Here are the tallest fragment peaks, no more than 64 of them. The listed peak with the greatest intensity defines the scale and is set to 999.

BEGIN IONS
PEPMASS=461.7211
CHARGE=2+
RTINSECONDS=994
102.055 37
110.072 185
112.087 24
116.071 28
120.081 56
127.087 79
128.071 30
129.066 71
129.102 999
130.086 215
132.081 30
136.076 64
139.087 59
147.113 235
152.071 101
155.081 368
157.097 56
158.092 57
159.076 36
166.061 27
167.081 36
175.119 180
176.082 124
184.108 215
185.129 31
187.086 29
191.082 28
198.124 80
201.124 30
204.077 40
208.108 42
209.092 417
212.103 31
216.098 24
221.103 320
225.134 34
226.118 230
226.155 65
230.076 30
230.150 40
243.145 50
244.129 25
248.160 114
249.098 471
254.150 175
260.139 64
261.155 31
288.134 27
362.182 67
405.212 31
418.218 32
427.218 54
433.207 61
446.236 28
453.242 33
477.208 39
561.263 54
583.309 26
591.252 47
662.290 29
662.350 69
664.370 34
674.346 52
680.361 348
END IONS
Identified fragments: 147.113 [y1], 261.155 [y2], 446.236 [y4], 561.263 [y5], 674.346 [y6], 249.098 [b2], 362.182 [b3], 477.208 [b4], 591.252 [b5], 662.290 [b6], 129.102 [y1-H2O], 130.086 [y1-NH3], 243.145 [y2-H2O], 244.129 [y2-NH3], 221.103 [a2], 110.072 [imm H]
Assignment: [-17.0265]-QHIDNANK
ID confidence: 99%
PTMs: cyclisation to pyroglutamate on the N-terminus | Molecular formula: C38H59N13O14 | Calculated mass: 921.4304 Da | Mass error: -3.0 ppm | Matched intensity: 42% | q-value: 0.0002 | Precursor neutral mass: 921.428 Da | Stretches of unproven order: Q1-H2

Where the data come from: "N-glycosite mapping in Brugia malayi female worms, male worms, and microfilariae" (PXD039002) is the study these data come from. organism=Brugia malayi. Experimental condition: material: microfilariae; time: microfilariae; treatment: PNGase F deglycosylation in 18O water; extract: total tryptic peptides (no enrichment). Proteolytic enzyme: trypsin. Recorded with HCD fragmentation (instrument: Q Exactive).